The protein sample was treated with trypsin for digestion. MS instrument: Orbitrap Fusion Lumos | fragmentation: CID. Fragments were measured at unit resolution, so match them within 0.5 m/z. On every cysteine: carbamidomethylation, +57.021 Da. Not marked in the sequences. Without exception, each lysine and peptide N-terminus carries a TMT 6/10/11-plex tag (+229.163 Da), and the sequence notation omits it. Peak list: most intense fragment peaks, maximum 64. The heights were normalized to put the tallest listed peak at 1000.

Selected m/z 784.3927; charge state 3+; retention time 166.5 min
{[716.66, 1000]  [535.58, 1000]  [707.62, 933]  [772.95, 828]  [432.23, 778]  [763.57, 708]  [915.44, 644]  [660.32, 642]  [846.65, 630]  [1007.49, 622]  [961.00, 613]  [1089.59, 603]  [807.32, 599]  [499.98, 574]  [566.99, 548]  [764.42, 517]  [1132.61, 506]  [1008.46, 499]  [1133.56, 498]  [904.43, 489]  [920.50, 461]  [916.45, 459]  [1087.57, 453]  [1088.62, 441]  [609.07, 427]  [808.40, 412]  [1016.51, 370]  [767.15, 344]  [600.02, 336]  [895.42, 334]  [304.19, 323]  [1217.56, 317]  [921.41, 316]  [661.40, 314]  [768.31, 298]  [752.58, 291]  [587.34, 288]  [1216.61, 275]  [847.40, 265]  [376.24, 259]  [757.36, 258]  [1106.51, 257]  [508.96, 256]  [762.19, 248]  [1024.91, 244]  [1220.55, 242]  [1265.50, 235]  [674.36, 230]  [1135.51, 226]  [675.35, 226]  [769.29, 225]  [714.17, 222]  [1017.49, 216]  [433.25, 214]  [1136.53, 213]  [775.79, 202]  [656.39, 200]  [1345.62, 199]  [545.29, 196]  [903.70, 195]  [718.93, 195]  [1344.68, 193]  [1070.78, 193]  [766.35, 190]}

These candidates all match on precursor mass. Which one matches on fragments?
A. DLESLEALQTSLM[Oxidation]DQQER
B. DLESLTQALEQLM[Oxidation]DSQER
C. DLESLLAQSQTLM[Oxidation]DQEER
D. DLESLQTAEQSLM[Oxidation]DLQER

The answer is D, DLESLQTAEQSLM[Oxidation]DLQER. Looking at matched b and y ions, we get 6 for A, 6 for B, 4 for C and 16 for D.

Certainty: almost certain
Explained peaks: 304.19 = y2; 432.23 = y3; 433.25 = y3 isotope; 508.96 = b7^2; 545.29 = y4; 587.34 = b3; 600.02 = b9-H2O^2; 609.07 = b9^2; 656.39 = b4-H2O; 660.32 = y5; 661.40 = y5 isotope; 674.36 = b4; 716.66 = b11^2; 718.93 = y12^2; 772.95 = b12^2; 807.32 = y6; 846.65 = b13^2; 904.43 = b14^2; 915.44 = b6; 916.45 = b6 isotope; 920.50 = y7; 921.41 = y7 isotope; 1007.49 = y8; 1008.46 = y8 isotope; 1016.51 = b7; 1017.49 = b7 isotope; 1024.91 = b16^2; 1087.57 = b8; 1135.51 = y9; 1216.61 = b9; 1344.68 = b10; 1345.62 = b10 isotope